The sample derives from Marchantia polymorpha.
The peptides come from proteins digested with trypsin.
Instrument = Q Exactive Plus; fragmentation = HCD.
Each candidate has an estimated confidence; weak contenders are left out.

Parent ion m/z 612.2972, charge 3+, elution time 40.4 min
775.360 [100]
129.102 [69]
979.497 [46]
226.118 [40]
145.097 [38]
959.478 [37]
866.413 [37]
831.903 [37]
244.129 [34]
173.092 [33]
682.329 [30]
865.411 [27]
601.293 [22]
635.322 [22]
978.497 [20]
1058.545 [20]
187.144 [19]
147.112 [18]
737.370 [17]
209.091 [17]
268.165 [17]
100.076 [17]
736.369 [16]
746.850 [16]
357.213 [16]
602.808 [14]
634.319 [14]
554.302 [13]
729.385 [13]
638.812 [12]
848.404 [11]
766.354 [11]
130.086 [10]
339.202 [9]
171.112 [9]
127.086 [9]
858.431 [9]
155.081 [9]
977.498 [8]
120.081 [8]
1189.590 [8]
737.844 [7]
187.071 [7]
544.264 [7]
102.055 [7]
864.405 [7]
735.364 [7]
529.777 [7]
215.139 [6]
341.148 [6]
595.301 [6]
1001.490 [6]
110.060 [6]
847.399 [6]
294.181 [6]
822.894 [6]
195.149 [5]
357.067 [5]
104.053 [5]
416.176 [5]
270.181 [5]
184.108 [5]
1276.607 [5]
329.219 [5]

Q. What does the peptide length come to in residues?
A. The peptide is 18 residues long.

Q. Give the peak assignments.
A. 147.112 y1; 601.293 y6; 729.385 y7; 858.431 y8; 959.478 y9; 1058.545 y10; 529.777 y10++; 1189.590 y11; 595.301 y11++; 1276.607 y12; 638.812 y12++; 682.329 y13++; 746.850 y14++; 775.360 y15++; 831.903 y16++; 173.092 b2; 129.102 y1-H2O; 130.086 y1-NH3; 737.844 y14-H2O++; 766.354 y15-H2O++; 822.894 y16-H2O++; 155.081 b2-H2O; 268.165 b3-H2O; 145.097 a2; 171.112 internal LG; 187.071 internal GE; 187.144 internal TL-CO; 215.139 internal TL; 102.055 imm(E); 104.053 imm(M)

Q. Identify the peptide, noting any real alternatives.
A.
  ATLGESSMVTEKGPNGEK [high, 99%]
Looks chimeric with: DKIETPDQFK (2+, m/z 610.81): 244.129 b2; 294.181 y2; 357.213 b3; 634.319 y5; 735.364 y6; 864.405 y7; 977.498 y8